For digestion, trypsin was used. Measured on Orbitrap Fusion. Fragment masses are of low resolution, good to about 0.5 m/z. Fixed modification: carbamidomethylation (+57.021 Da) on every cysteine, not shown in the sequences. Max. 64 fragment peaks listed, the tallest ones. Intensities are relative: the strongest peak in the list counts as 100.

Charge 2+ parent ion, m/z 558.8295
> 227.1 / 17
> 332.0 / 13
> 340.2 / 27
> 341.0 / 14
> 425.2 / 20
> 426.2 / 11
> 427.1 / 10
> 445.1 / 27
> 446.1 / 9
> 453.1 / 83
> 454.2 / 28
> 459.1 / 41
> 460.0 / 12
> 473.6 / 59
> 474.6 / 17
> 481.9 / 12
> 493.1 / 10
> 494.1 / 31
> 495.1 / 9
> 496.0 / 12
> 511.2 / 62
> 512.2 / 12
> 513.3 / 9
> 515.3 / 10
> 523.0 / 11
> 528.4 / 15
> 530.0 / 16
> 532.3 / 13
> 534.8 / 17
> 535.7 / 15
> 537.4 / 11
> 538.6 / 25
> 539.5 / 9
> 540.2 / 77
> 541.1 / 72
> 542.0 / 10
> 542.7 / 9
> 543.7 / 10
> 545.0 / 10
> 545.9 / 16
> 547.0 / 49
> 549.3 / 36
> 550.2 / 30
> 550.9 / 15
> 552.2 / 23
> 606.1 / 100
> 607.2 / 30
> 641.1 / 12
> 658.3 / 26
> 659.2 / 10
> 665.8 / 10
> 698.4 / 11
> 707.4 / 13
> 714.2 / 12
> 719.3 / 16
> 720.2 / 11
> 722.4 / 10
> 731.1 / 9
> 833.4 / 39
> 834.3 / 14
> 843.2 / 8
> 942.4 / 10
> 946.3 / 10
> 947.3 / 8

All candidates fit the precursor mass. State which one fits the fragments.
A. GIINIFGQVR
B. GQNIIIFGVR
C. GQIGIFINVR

A, namely GIINIFGQVR.

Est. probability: 99%
Fragment ions: y4 = 459.1, y4 M+1 = 460.0, y8++ = 473.6, b5 = 511.2, b5 M+1 = 512.2, precursor-H2O++ = 549.3, y5 = 606.1, y5 M+1 = 607.2, b6 = 658.3, b6 M+1 = 659.2, y6 = 719.3, y7 = 833.4, y7 M+1 = 834.3, b9 = 942.4